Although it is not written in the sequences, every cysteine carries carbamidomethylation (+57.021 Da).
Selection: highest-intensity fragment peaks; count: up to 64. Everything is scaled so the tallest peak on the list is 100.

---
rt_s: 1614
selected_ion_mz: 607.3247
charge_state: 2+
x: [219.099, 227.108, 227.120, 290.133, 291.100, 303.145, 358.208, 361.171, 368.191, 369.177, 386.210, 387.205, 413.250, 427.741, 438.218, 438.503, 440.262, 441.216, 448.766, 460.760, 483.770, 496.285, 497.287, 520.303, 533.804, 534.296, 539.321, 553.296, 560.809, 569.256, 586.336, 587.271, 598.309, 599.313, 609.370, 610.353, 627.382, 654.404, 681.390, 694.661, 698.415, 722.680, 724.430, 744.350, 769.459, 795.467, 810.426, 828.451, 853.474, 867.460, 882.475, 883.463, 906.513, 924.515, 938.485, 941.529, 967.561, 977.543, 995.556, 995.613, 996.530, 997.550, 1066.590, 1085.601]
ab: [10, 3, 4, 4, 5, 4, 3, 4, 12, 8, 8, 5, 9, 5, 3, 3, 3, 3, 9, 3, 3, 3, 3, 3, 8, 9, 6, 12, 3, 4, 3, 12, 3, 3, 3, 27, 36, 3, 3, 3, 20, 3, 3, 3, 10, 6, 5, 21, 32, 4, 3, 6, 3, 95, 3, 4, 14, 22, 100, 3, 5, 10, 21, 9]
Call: AGGSIKLPEAAAE (0.99)
Calculated mass: 1212.6350 Da; Explained intensity: 72%; Bonds covered: 9 of 12; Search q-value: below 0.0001; Protein match: Large ribosomal subunit protein uL15 (rplO, Q57CS7); Neutral mass: 1212.635 Da; Residues whose order the peaks leave open: A1-G2, G3-S4, K6-L7
Annotation: y2 (219.099); y3 (290.133); a5 (358.208); y4 (361.171); b5-H2O (368.191); internal PEAA (369.177); b5 (386.210); b6-H2O (496.285); b12++ (533.804); y11-H2O++ (534.296); y6-H2O (569.256); y6 (587.271); prec-H2O++ (598.309); b7-H2O (609.370); b7-NH3 (610.353); b7 (627.382); b8 (724.430); y8-H2O (810.426); y8 (828.451); b9 (853.474); b10-H2O (906.513); b10 (924.515); y9 (941.529); a11 (967.561); b11-H2O (977.543); b11 (995.556); b12 (1066.590); y11 (1085.601)

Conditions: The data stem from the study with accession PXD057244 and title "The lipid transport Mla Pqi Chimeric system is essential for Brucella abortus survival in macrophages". Species sampled: Brucella abortus. Conditions of this sample: material: cell lysate; extract: Strep-tag affinity pull-down of MpcA (MagStrep XT beads). Enzymatic digestion was performed using trypsin. The mass spectrometer was timsTOF Pro.